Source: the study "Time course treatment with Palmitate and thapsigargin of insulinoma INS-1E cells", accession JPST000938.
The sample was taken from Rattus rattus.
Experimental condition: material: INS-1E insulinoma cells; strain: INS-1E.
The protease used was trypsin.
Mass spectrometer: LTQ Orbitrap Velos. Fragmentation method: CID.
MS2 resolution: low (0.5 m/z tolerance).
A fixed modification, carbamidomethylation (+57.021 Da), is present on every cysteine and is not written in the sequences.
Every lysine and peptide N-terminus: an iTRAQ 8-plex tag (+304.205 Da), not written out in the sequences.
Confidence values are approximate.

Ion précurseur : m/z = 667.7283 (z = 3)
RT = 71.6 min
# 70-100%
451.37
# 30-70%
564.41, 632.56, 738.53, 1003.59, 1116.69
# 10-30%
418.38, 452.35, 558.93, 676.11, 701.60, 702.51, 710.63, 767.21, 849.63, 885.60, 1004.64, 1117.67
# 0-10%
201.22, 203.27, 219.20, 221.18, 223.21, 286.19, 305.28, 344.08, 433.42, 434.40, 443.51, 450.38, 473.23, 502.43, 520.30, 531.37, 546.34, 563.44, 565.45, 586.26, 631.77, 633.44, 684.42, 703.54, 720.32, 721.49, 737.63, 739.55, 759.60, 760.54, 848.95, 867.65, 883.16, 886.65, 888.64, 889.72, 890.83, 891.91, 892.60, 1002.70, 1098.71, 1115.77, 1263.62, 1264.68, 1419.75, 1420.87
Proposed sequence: ILEVEDLFSSLK - 99%
Molecular formula: C78[13C]14H153N19[15N]2O27; Monoisotopic mass: 2000.1655 Da; Precursor mass error: -1.2 ppm; Explained intensity: 78%; Source protein: Protein PALS1 (Pals1, B4F7E7); Residues: 121-132; Measured neutral mass: 2000.163 Da
Fragment assignments: b1 at 418.38 | y5 2+ at 443.51 | y1 at 451.37 | y1 isotope at 452.35 | b6 2+ at 502.43 | b2 at 531.37 | b7 2+ at 558.93 | y2 at 564.41 | y2 isotope at 565.45 | b8 2+ or a3 at 632.56 | b9 2+ at 676.11 | b10-H2O 2+ at 710.63 | y4 at 738.53 | y4 isotope at 739.55 | b4 at 759.60 | b4 isotope at 760.54 | b11-H2O 2+ at 767.21 | y5-H2O at 867.65 | y5 at 885.60 | y5 isotope at 886.65 | b5 at 888.64 | b5 isotope at 889.72 | b6 at 1003.59 | b6 isotope at 1004.64 | b7-H2O at 1098.71 | b7 at 1116.69 | b7 isotope at 1117.67 | b8 at 1263.62 | b8 isotope at 1264.68 | b10-H2O at 1419.75 | b10-H2O isotope at 1420.87